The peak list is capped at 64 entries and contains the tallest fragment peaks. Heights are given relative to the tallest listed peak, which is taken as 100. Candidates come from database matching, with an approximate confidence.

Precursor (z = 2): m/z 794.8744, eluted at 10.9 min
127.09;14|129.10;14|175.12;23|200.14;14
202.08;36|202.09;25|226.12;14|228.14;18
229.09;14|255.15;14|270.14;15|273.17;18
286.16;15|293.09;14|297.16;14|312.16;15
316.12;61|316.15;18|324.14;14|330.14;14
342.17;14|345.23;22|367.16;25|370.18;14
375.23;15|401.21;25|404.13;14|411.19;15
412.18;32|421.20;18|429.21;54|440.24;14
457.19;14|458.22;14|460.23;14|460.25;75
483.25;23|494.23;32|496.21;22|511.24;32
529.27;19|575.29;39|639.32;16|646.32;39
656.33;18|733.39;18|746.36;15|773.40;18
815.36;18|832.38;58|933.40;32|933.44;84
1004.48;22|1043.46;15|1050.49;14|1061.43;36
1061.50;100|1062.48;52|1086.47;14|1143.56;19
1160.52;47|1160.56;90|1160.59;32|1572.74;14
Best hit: SNNLVGATGEADDVAR
Reliability: 0.90
Formula: C63H105N21O27; Calculated mass: 1587.7489 Da; Mass error: -9.2 ppm; Observed mass: 1587.734 Da
Annotated peaks:
1061.50	y_11
1160.56	y_12
933.44	y_9
460.25	y_4
316.12	b_3
832.38	y_8
429.21	b_4
646.32	y_6
412.18	b_4-NH3
511.24	b_5-NH3
1004.48	y_10
345.23	y_3
228.14	int(NL)
815.36	y_8-NH3
656.33	b_7
639.32	b_7-NH3
1043.46	y_11-H2O
200.14	int(NL-CO)
229.09	int(NN)

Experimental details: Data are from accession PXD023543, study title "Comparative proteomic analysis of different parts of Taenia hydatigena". The sample was taken from Taenia hydatigena. The peptides result from digestion with trypsin. For these measurements the instrument was TripleTOF 5600.